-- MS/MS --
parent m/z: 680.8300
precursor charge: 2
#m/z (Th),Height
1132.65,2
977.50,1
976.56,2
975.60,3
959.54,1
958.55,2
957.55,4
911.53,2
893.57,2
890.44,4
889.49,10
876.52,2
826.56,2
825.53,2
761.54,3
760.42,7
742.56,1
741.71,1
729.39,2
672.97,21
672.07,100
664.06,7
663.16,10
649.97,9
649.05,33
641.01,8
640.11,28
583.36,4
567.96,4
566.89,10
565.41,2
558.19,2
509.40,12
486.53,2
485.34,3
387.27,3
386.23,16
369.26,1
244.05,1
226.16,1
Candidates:
- EVDKEQM[Oxidation]VPNR - secure, 99%
Modifications: oxidation on M7
Elemental formula: C55H93N17O21S
Calculated mass: 1359.6453 Da
Error: +0.1 ppm
Intensity explained: 55%
Cleavages seen: 7 of 10
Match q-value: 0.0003
Protein: E3 ubiquitin-protein ligase RNF168 (RNF168, Q8IYW5)
Taxon: Homo sapiens
Measured neutral mass: 1359.645 Da
Order not fixed by the main ion series: E1-V2, P9-R11
Identified fragments: 386.23: y3, 387.27: y3 M+1, 485.34: y4, 509.40: y8++, 566.89: y9++, 583.36: b5-H2O, 672.07: precursor-H2O++, 729.39: b6, 760.42: y6, 761.54: y6 M+1, 889.49: y7, 890.44: y7 M+1, 957.55: b8-H2O, 975.60: b8, 976.56: b8 M+1

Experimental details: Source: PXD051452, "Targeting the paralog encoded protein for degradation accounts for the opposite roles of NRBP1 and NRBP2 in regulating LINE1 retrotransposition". Sample species: Homo sapiens. The sample: strain: MCF-7; material: cells; extract: immunoprecipitate, in-gel trypsin digest. The proteins underwent trypsin digestion. Low-resolution MS/MS; allow 0.5 m/z on fragment masses.